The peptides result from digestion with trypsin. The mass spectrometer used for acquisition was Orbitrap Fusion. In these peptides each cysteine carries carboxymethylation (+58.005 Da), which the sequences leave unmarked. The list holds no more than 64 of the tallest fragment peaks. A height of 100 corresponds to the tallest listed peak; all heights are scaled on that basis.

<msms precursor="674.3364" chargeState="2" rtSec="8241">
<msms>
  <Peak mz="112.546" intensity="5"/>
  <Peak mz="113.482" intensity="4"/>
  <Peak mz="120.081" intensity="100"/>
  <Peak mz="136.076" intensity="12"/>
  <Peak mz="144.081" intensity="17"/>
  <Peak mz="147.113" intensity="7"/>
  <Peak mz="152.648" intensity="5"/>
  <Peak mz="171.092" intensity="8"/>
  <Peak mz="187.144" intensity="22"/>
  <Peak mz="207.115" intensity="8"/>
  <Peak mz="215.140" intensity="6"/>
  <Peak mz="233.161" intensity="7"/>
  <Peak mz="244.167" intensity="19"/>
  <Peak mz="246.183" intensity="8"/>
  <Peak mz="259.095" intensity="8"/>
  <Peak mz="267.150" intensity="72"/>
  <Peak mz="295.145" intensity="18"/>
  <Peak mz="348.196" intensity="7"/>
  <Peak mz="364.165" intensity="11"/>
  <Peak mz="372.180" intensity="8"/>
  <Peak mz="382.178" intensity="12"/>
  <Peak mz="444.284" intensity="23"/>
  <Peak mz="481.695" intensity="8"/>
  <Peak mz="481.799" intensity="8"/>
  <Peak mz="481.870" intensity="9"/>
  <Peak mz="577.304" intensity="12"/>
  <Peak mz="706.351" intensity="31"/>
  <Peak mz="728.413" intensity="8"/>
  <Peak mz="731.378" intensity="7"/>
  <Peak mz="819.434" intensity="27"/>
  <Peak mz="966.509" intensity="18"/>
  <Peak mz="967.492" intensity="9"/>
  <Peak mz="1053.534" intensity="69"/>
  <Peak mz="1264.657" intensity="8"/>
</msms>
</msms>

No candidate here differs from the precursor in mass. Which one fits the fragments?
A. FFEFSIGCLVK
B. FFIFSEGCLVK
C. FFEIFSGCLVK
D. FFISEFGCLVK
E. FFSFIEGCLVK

(E)

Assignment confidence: high
Identified fragments:
- 120.081: Imm-F
- 147.113: y1+
- 246.183: y2+
- 267.150: a2+
- 295.145: b2+
- 348.196: int(SFI)
- 364.165: b3-H2O+
- 382.178: b3+
- 577.304: y5+
- 706.351: y6+
- 819.434: y7+
- 966.509: y8+
- 1053.534: y9+